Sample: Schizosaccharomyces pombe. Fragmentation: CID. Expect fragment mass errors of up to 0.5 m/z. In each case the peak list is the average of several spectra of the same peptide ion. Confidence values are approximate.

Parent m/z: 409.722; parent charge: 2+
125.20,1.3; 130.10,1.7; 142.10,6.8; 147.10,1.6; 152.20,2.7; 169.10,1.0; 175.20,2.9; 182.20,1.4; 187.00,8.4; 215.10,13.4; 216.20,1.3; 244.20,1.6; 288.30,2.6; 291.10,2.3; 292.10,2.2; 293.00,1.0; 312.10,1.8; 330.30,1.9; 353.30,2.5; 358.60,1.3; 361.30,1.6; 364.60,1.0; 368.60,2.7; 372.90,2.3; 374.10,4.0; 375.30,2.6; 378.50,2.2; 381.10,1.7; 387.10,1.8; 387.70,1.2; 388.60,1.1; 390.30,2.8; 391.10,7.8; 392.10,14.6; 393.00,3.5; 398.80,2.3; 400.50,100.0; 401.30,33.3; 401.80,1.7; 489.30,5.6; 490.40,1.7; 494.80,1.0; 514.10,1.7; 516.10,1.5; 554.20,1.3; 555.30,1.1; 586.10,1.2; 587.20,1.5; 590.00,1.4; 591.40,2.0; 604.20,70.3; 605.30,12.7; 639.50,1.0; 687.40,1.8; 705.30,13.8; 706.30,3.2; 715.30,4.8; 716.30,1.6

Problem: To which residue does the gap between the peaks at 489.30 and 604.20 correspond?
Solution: The gap amounts to 114.90; the matching residue is aspartate (D) at residue mass 115.03.

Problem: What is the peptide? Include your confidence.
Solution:
- LTDNSLR | 0.98

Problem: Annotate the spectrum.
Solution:
400.50 → parent-H2O(2+)
604.20 → y5
705.30 → y6
215.10 → b2
605.30 → y5 13C
187.00 → a2
489.30 → y4
706.30 → y6 13C
175.20 → y1
288.30 → y2
353.30 → y6(2+)
490.40 → y4 13C

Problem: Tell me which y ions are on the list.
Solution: y1, y2, y4, y5 and y6.